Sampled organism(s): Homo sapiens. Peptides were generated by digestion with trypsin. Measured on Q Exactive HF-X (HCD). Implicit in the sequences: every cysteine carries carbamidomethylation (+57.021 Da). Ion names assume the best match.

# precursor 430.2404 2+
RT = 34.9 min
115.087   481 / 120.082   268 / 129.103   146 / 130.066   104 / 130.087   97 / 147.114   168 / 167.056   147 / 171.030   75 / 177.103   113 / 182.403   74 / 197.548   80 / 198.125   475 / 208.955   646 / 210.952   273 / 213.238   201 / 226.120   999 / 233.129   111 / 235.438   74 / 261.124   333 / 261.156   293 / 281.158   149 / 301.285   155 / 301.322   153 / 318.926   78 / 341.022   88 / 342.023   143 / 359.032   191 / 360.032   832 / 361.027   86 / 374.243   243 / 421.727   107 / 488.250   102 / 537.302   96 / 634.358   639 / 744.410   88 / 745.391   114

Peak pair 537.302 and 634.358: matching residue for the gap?
Taking the difference yields 97.056, in agreement with proline (P), residue mass 97.053.

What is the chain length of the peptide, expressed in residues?
7 residues.

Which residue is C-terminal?
K, lysine.

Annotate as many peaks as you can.
226.12  b2
634.36  y5
198.13  a2
261.16  y2
374.24  y3
147.11  y1
129.10  y1-H2O
745.39  y6-NH3
421.73  p-NH3++
488.25  internal PYLN
130.09  y1-NH3
537.30  y4

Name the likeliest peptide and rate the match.
PQPYLNK [0.99]

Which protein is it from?
Cartilage intermediate layer protein 1 (CILP, O75339), residues 850 to 856.

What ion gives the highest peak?
Identity of m/z 226.120: b2 - the first 2 residues (PQ), charge 1+.

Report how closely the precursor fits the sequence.
Referenced to the computed m/z of 430.2373, the error is +7.3 ppm.

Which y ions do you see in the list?
y1, y2, y3, y4 and y5.